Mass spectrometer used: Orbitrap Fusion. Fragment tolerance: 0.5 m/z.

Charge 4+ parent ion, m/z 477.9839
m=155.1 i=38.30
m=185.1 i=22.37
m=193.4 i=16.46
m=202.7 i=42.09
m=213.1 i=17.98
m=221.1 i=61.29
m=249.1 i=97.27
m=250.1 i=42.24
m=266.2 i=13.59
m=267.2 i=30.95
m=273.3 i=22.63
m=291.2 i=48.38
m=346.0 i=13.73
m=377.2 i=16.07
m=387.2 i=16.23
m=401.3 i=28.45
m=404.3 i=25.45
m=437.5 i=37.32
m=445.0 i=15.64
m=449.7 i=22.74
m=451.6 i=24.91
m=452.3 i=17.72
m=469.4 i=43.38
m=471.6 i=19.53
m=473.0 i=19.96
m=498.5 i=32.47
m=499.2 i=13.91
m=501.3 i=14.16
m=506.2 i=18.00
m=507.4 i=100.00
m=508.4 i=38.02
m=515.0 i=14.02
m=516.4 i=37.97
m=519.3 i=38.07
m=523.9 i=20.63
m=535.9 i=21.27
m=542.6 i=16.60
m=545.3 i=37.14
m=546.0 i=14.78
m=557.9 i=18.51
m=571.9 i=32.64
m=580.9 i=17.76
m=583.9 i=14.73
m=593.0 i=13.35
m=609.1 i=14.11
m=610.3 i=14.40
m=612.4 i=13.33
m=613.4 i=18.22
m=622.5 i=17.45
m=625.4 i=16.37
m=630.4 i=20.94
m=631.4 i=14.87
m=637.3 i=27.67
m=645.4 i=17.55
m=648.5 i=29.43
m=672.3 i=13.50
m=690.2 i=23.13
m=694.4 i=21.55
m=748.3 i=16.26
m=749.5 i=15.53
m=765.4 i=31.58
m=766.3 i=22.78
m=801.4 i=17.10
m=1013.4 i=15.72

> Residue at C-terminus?
Lysine [K].

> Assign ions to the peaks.
y1+ (155.1) | y2+ (291.2) | y3+ (404.3) | y3++ (202.7) | y4+ (519.3) | y6+ (749.5) | y10++ (610.3) | b2+ (267.2) | b5+ (690.2) | b8++ (516.4) | b9++ (580.9) | y3-NH3+ (387.2) | y4-H2O+ (501.3) | y5-H2O+ (630.4) | b2-H2O+ (249.1) | b4-H2O+ (506.2) | b5-H2O+ (672.3) | b7-H2O++ (449.7) | b8-H2O+ (1013.4) | b8-H2O++ (507.4) | b9-H2O++ (571.9)

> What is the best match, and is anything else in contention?
EHQER[Label:13C(6)15N(4)]EPDETEDIK[Label:13C(6)15N(2)]K[Label:13C(6)15N(2)]
ID confidence: 0.99

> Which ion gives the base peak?
m/z 507.4, ion b8-H2O++, the first 8 residues (EHQEREPD), charge 2+ after loss of water.